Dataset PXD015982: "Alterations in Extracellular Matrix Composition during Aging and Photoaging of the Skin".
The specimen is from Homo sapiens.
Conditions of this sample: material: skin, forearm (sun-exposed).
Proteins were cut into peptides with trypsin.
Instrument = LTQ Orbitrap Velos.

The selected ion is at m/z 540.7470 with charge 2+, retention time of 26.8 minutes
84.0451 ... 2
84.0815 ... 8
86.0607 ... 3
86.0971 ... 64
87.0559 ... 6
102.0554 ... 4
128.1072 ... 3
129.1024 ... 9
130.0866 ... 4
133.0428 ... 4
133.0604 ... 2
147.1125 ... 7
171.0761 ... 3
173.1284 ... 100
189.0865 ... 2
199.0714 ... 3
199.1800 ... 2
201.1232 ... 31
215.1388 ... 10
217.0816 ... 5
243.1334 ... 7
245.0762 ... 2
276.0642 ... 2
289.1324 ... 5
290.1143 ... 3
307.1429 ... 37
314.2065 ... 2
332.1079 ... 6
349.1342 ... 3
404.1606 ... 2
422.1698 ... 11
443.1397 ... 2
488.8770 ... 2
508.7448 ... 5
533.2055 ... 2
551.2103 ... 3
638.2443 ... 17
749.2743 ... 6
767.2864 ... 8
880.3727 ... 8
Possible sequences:
* SLLESEDC(cam)K [almost certain]
PTMs: carbamidomethylation on C8
Elemental formula: C43H73N11O19S
Precursor error: -1.0 ppm
Intensity explained: 92%
Bond coverage: 7 of 8
Residues whose order the peaks leave open: S1-L2
Fragment ions:
84.0451 ... 2 imm. E-H2O
84.0815 ... 8 imm. K-NH3
86.0607 ... 3 ?
86.0971 ... 64 imm. L/I
87.0559 ... 6 ?
102.0554 ... 4 imm. E
128.1072 ... 3 ?
129.1024 ... 9 y1-H2O
130.0866 ... 4 y1-NH3
133.0428 ... 4 imm. C(cam)
133.0604 ... 2 ?
147.1125 ... 7 y1
171.0761 ... 3 ?
173.1284 ... 100 a2
189.0865 ... 2 ES-CO internal
199.0714 ... 3 ES-H2O internal
199.1800 ... 2 ?
201.1232 ... 31 b2
215.1388 ... 10 LE-CO internal
217.0816 ... 5 ES internal
243.1334 ... 7 LE internal
245.0762 ... 2 ED internal
276.0642 ... 2 DC(cam) internal
289.1324 ... 5 y2-H2O
290.1143 ... 3 y2-NH3
307.1429 ... 37 y2
314.2065 ... 2 b3
332.1079 ... 6 SED internal
349.1342 ... 3 ?
404.1606 ... 2 y3-H2O
422.1698 ... 11 y3
443.1397 ... 2 ?
488.8770 ... 2 ?
508.7448 ... 5 ?
533.2055 ... 2 y4-H2O
551.2103 ... 3 y4
638.2443 ... 17 y5
749.2743 ... 6 y6-H2O
767.2864 ... 8 y6
880.3727 ... 8 y7